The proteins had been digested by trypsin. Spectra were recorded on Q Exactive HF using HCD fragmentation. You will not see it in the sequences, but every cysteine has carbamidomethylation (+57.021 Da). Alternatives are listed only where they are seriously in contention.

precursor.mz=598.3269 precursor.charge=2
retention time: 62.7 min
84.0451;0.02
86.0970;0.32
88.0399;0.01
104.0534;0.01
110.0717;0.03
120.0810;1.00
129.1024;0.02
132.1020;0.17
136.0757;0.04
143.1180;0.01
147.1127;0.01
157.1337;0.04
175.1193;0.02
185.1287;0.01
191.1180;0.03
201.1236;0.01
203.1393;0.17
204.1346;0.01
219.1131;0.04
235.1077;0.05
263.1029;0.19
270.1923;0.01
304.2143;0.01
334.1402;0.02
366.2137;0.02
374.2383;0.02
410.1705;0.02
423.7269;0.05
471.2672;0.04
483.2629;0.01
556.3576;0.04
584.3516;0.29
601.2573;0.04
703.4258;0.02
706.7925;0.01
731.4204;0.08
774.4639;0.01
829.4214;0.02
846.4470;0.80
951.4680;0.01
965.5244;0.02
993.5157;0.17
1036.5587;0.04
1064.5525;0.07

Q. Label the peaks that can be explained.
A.
y1+	132.1020
y2+	203.1393
b2+	270.1923
b5+	471.2672
b6+	584.3516
b7+	731.4204
b7++	366.2137
b8+	846.4470
b8++	423.7269
b9+	993.5157
b10+	1064.5525
y2-H2O+	185.1287
b8-NH3+	829.4214
a6+	556.3576
a7+	703.4258
a9+	965.5244
a10+	1036.5587
int. FA-CO	191.1180
int. IS	201.1236
int. FA	219.1131
int. FD-CO	235.1077
int. FD	263.1029
int. DFA	334.1402
int. FDF	410.1705
imm L/I	86.0970
imm D	88.0399
imm F	120.0810

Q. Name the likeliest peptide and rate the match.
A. RISGGIFDFAL
Confidence: confident, 99%